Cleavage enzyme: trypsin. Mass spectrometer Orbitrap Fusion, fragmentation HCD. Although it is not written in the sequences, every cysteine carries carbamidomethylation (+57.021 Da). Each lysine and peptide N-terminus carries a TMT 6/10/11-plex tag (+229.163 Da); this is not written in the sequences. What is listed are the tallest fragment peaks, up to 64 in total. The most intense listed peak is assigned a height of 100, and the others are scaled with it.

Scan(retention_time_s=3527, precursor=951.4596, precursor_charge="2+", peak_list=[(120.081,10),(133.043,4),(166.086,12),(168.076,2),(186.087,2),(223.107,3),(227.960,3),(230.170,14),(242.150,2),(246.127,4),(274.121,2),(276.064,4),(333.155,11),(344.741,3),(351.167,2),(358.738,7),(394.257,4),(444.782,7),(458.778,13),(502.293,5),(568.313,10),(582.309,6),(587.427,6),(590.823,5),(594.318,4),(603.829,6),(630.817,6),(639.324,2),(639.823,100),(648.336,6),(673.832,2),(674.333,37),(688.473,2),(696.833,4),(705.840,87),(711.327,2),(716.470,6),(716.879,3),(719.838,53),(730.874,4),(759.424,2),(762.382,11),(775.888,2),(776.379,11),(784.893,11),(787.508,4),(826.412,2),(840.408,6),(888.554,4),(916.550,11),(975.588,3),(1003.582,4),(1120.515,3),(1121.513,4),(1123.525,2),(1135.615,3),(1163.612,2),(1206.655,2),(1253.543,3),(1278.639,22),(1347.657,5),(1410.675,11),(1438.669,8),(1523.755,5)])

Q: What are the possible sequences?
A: KEAESCDCLQGF - 0.99

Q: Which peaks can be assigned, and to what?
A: imm. F 120.081 | imm. C(cam) 133.043 | y1 166.086 | int. QG 186.087 | y2 223.107 | cleaved tag 230.170 | int. LQ 242.150 | int. CL-CO 246.127 | int. CL 274.121 | int. CD 276.064 | y3-H2O 333.155 | y3 351.167 | b6++ 582.309 | b1 587.427 | b7-H2O++ 630.817 | b7++ 639.823 | a2 688.473 | b8-NH3++ 711.327 | b2 716.470 | b8++ 719.838 | b9++ 776.379 | b3 787.508 | b10++ 840.408 | a4 888.554 | b4 916.550 | a5 975.588 | b5 1003.582 | a6 1135.615 | b6 1163.612 | b7 1278.639 | a8 1410.675 | b8 1438.669